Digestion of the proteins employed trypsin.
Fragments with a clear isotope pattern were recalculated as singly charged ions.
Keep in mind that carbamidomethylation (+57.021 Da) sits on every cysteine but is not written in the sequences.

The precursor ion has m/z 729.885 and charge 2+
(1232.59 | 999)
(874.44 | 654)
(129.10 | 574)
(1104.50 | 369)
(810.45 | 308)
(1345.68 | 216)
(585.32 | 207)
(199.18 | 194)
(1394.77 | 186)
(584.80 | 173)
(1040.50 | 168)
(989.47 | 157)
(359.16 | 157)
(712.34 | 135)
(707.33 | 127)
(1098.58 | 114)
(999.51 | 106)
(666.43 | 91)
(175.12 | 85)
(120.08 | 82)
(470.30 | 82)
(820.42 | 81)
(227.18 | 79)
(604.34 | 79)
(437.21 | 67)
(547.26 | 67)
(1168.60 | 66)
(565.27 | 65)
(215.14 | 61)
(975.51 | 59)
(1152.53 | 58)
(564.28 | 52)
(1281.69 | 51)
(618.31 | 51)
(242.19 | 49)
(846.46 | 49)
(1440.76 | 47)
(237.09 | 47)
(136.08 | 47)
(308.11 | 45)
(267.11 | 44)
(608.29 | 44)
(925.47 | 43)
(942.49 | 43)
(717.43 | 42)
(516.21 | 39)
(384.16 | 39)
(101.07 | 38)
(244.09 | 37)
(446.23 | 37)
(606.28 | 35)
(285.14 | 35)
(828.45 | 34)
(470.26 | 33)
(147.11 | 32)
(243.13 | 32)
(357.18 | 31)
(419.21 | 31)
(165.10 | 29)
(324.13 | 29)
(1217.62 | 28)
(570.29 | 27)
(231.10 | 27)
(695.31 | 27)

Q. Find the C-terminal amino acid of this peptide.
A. Arginine, written R.

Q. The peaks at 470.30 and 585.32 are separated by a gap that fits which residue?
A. Gap of 115.02 observed, consistent with residue mass 115.03 for aspartate (D).

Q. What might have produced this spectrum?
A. LLKDDPNVEM[+15.9949]IR, 0.99

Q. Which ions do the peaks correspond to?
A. 175.12 -> y1; 199.18 -> a2; 227.18 -> b2; 242.19 -> internal LK; 359.16 -> internal KDD; 470.30 -> b4; 564.28 -> y4; 585.32 -> b5; 608.29 -> y10-NH3^2; 810.45 -> y7-CH4SO; 874.44 -> y7; 925.47 -> y8-CH4SO; 989.47 -> y8; 1040.50 -> y9-CH4SO; 1104.50 -> y9; 1168.60 -> y10-CH4SO; 1232.59 -> y10; 1281.69 -> y11-CH4SO; 1345.68 -> y11

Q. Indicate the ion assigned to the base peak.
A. The peak at m/z 1232.59 belongs to y10, i.e. the last 10 residues (KDDPNVEMIR), charge 1+.

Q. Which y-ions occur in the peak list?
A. y1, y4, y7, y8, y9, y10 and y11.

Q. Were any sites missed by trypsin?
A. Yes: after K3 (1 in all).

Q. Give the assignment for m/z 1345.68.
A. The ion y11 accounts for m/z 1345.68: the last 11 residues (LKDDPNVEMIR), charge 1+.